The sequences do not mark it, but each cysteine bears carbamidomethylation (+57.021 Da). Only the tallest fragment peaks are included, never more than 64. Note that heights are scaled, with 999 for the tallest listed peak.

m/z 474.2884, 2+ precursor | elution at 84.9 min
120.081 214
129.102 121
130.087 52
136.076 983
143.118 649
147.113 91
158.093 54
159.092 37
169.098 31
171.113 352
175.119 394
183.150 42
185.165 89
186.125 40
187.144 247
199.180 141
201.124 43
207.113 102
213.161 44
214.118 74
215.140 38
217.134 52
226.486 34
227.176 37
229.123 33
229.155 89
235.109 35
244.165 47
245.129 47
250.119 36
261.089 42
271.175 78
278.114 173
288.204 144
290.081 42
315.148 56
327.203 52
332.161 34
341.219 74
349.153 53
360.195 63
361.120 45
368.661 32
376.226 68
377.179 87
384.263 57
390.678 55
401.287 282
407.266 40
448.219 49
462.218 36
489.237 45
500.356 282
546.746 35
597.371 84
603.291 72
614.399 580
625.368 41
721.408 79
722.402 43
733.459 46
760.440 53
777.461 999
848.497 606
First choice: VAYNVLLR
Chance of being right: 99%
Competing matches: none
Modifications: none | Formula: C44H74N12O11 | Monoisotopic mass: 946.5600 Da | Mass error: +2.4 ppm | Bonds covered: 7 of 7 | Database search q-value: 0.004 | Neutral mass: 946.562 Da
Peaks accounted for: 175.119 (y1), 288.204 (y2), 401.287 (y3), 500.356 (y4), 614.399 (y5), 777.461 (y6), 848.497 (y7), 171.113 (b2), 448.219 (b4), 158.093 (y1-NH3), 271.175 (y2-NH3), 384.263 (y3-NH3), 597.371 (y5-NH3), 760.440 (y6-NH3), 143.118 (a2), 185.165 (internal VL-CO), 186.125 (internal NV-CO), 199.180 (internal LL-CO), 207.113 (internal AY-CO), 213.161 (internal VL), 214.118 (internal NV), 227.176 (internal LL), 235.109 (internal AY), 250.119 (internal YN-CO), 278.114 (internal YN), 327.203 (internal NVL), 349.153 (internal AYN), 377.179 (internal YNV), 136.076 (imm(Y))

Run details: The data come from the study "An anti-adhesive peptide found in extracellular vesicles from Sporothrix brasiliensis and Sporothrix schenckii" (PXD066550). The sample derives from Sporothrix sp. enzyme=trypsin. Acquisition details: instrument Orbitrap Exploris 480, fragmentation HCD.